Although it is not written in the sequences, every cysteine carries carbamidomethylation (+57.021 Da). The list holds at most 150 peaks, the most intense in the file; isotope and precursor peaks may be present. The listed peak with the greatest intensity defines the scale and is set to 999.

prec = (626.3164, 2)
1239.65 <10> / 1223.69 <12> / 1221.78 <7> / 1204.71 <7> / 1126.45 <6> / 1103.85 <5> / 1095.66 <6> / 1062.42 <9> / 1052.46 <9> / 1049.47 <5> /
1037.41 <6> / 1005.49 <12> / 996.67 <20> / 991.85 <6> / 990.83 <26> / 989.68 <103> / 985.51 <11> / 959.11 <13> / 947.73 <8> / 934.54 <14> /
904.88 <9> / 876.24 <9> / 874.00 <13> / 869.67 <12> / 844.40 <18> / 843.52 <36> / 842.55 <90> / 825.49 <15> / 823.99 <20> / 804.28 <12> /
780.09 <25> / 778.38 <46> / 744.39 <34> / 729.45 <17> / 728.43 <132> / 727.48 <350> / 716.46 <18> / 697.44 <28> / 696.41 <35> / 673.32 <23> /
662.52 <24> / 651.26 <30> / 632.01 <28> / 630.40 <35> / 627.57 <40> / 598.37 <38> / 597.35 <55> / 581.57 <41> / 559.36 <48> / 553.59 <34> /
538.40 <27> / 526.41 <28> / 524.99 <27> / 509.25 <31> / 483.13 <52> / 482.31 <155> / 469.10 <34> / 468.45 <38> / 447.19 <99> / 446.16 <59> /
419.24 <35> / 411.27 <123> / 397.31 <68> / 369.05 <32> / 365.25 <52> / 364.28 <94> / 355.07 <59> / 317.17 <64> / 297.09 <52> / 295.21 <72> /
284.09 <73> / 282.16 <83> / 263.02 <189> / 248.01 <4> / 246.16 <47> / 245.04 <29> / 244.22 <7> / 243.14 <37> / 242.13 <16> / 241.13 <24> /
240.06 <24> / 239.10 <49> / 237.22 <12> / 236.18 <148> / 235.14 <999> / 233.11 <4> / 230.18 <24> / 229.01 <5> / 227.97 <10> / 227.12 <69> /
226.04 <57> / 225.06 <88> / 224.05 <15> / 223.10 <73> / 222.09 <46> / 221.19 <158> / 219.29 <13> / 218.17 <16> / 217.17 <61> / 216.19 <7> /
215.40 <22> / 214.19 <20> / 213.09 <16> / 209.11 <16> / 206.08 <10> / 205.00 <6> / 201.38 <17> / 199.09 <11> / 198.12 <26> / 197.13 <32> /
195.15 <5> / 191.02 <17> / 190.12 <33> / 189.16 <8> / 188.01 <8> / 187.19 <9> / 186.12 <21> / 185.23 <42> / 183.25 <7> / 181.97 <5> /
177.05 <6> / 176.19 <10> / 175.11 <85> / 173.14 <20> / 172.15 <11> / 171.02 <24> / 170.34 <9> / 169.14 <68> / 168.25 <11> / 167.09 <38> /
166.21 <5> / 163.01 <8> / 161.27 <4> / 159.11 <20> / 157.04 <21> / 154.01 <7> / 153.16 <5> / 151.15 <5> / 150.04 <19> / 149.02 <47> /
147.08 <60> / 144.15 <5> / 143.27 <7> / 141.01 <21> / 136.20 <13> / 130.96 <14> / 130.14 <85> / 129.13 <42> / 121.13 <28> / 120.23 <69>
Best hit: DFFDPALEAVK [almost certain]
Molecular formula: C59H86N12O18; Calculated mass: 1250.6183 Da; Bonds covered: 9 of 10; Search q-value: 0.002; Protein's organism: Fusarium oxysporum; Order not shown by the fragments: D1-F2
Assigned peaks: {"120.23": "imm. F", "129.13": "y1-H2O", "130.14": "y1-NH3", "147.08": "y1", "235.14": "a2", "245.04": "b2-H2O", "246.16": "y2", "263.02": "b2", "317.17": "y3", "364.28": "y7(2+)", "446.16": "y4", "559.36": "y5", "630.40": "y6", "727.48": "y7", "728.43": "y7 iso1", "842.55": "y8", "843.52": "y8 iso1", "989.68": "y9", "990.83": "y9 iso1"}

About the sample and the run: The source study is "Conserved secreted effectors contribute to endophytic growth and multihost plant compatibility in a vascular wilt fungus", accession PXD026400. Source species: Fusarium oxysporum f. sp. lycopersici 4287. Sample details: strain: 4287; extract: secreted proteins, 3 kDa cutoff concentrate, in-gel trypsin digest. The proteins underwent trypsin digestion. Instrument = LTQ Orbitrap Elite. MS2 resolution: low (0.5 m/z tolerance).